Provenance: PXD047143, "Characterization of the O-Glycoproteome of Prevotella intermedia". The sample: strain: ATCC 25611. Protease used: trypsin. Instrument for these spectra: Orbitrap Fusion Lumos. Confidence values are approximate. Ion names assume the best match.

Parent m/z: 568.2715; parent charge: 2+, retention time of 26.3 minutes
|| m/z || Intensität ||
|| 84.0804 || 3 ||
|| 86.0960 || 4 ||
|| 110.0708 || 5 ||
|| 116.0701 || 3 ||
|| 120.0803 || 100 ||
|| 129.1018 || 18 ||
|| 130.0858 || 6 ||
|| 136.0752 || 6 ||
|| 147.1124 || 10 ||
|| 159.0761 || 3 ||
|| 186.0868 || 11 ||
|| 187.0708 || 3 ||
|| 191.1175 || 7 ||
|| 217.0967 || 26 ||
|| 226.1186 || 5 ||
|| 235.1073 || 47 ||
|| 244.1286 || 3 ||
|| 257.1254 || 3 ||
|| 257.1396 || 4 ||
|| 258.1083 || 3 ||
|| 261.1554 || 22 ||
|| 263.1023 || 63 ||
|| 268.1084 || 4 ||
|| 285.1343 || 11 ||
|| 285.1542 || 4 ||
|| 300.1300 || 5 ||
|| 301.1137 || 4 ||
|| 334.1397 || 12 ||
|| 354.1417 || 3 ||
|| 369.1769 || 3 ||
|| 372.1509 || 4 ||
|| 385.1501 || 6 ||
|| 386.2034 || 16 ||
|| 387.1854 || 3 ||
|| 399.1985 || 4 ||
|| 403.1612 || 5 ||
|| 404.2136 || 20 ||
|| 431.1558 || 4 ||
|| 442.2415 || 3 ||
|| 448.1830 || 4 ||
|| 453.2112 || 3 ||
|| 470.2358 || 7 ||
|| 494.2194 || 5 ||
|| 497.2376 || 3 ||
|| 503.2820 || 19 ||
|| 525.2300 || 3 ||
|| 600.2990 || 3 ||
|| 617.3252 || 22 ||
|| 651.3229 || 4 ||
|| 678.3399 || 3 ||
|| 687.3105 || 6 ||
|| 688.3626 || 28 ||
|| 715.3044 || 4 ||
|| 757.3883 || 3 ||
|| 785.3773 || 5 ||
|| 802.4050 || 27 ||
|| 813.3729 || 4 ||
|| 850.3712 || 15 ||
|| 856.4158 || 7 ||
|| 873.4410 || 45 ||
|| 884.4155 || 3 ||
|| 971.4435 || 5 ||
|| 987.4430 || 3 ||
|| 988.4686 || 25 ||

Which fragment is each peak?
120.0803 is imm(F) | 263.1023 is b2+ | 235.1073 is a2+ | 873.4410 is y8+ | 688.3626 is y6+ | 802.4050 is y7+ | 988.4686 is y9+ | 261.1554 is y2+ | 617.3252 is y5+ | 404.2136 is y3+ | 503.2820 is y4+ | 129.1018 is y1-H2O+ | 386.2034 is y3-H2O+ | 334.1397 is b3+ | 186.0868 is internal AN | 147.1124 is y1+ | 856.4158 is y8-NH3+ | 130.0858 is y1-NH3+ | 300.1300 is internal NAN | 971.4435 is y9-NH3+ | 785.3773 is y7-NH3+ | 715.3044 is b7-NH3+ | 301.1137 is internal DAN | 372.1509 is internal DANA | 448.1830 is b4+ | 399.1985 is internal NANV | 431.1558 is b4-NH3+ | 285.1542 is internal ANV | 258.1083 is internal E[Methyl]N | 84.0804 is imm(K-NH3) | 387.1854 is y3-NH3+ | 600.2990 is y5-NH3+ | 159.0761 is internal DA-CO | 187.0708 is internal DA | 244.1286 is y2-NH3+ | 257.1254 is internal ANA

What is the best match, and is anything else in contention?
FDANANVE[Methyl]NK
Assignment confidence: high